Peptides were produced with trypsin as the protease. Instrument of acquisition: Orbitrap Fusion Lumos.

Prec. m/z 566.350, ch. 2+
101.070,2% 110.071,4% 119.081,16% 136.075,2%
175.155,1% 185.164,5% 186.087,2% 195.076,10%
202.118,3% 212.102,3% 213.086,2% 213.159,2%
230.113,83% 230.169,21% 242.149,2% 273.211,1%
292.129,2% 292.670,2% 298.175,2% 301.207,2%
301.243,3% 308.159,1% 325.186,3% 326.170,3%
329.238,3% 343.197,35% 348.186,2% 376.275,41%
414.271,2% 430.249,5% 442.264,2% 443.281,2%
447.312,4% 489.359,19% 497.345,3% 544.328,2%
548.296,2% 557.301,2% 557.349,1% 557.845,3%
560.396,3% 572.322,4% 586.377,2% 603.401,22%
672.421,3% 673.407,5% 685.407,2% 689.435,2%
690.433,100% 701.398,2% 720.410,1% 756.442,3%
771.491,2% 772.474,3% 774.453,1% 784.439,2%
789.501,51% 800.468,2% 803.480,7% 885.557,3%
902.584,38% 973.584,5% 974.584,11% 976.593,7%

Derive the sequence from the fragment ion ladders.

Precursor m/z 566.350, charge 2+, neutral mass 1130.685 Da.

y series, C-terminal end first, starting from the mass of water plus a proton (19.018):
y1 376.275: +357.257 = K(+229.16)
y2 489.359: +113.084 = L/I
y3 603.401: +114.042 = N
y4 690.433: +87.032 = S
y5 789.501: +99.068 = V
y6 902.584: +113.083 = L/I
Step from the final y ion to the whole peptide (MH+): 229.11 = a gap, perhaps Q + T

From the N-terminus, the b series, with one proton (1.007) as its origin:
b2 230.113: +229.106 = a gap, perhaps Q + T
b3 343.197: +113.084 = L/I
b4 442.264: +99.067 = V

These steps get as far as <229.106>LVSNLK(tmt), leaving the gaps open. L is written for L/I.

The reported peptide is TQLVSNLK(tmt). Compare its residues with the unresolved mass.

TQ accounts for the 229.106 gap (calc. 229.106).
Peptide mass: 1130.686 Da (calculated).

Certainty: 0.99
Identified fragments: 101.070 [Imm-Q]; 185.164 [int LV-CO]; 202.118 [a2]; 212.102 [b2-H2O]; 213.086 [b2-NH3]; 213.159 [int LV]; 230.113 [b2]; 230.169 [cleaved tag]; 242.149 [int QL]; 325.186 [b3-H2O]; 326.170 [b3-NH3]; 343.197 [b3]; 376.275 [y1]; 414.271 [a4]; 442.264 [b4]; 443.281 [y6-NH3 2+]; 489.359 [y2]; 557.349 [parent-H2O 2+]; 586.377 [y3-NH3]; 603.401 [y3]; 672.421 [y4-H2O]; 673.407 [y4-NH3]; 690.433 [y4]; 771.491 [y5-H2O]; 772.474 [y5-NH3]; 789.501 [y5]; 885.557 [y6-NH3]; 902.584 [y6]